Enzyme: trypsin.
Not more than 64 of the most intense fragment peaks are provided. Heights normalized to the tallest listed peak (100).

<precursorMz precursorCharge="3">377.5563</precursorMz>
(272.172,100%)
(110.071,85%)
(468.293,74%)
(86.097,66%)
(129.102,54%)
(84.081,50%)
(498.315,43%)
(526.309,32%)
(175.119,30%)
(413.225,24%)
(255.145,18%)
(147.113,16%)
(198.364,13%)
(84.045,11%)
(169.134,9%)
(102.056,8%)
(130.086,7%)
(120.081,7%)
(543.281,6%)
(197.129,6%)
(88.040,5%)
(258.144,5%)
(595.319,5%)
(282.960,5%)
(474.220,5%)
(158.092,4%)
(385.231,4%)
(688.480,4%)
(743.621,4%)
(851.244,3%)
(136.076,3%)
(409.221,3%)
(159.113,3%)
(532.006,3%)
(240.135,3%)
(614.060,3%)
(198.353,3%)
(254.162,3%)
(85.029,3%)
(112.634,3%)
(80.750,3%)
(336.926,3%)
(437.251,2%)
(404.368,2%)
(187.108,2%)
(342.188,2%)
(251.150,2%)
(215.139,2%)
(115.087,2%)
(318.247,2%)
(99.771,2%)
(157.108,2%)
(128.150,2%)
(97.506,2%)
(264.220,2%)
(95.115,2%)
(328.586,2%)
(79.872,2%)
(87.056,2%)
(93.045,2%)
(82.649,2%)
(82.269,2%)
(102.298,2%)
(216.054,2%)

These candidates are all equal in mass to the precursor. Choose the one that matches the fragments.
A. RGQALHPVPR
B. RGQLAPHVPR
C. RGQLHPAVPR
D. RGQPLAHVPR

Option A. How many b and y ions does each candidate match? 6 for A, 4 for B, 3 for C and 3 for D.

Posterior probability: 99%
Peak identities:
84.045: imm(Q-NH3)
86.097: imm(L/I)
110.071: imm(H)
157.108: y(1)-H2O
158.092: y(1)-NH3
169.134: internal PV-CO
175.119: y(1)
197.129: internal PV
251.150: internal LH
254.162: y(2)-H2O
255.145: y(2)-NH3
272.172: y(2)
342.188: b(3)
385.231: a(4)
413.225: b(4)
468.293: y(4)
498.315: a(5)
526.309: b(5)